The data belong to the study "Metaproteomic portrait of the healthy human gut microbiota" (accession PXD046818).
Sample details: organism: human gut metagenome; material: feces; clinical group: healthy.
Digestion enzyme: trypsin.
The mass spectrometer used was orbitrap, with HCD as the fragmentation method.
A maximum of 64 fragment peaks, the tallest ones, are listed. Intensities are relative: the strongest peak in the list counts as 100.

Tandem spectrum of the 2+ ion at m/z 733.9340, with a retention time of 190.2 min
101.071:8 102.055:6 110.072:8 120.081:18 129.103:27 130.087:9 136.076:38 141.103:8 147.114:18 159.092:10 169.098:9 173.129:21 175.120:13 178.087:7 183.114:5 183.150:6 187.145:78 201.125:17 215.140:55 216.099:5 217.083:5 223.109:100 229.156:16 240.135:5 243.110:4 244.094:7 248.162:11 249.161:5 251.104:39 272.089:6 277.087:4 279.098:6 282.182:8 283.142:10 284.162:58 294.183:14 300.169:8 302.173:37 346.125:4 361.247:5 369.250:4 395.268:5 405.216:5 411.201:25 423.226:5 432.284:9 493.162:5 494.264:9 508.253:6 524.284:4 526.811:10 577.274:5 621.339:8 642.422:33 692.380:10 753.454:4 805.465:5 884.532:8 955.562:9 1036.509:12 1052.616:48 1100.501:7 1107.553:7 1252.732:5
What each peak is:
y1	147.11
y2	248.16
y3	361.25
y4	432.28
y6	642.42
y8	884.53
y9	955.56
y10	1052.62
y10++	526.81
y12	1252.73
b2	215.14
b3	302.17
y1-H2O	129.10
y1-NH3	130.09
y7-NH3	753.45
b3-H2O	284.16
a2	187.15
PA-CO internal	141.10
PA internal	169.10
LS-CO internal	173.13
LS-H2O internal	183.11
LS internal	201.13
NQ internal	243.11
LPA internal	282.18
PAN internal	283.14
PIAL internal	395.27
PANQ internal	411.20
PANQP internal	508.25
PANQPI internal	621.34
imm Q	101.07
Peptide candidates: {"TLSLPANQPIALTK": "very high"}
Mods: none
Calculated mass: 1465.8504 Da
Bond coverage: 10 of 13
Order not shown by the fragments: T1-L2, N7-Q8, P9-I10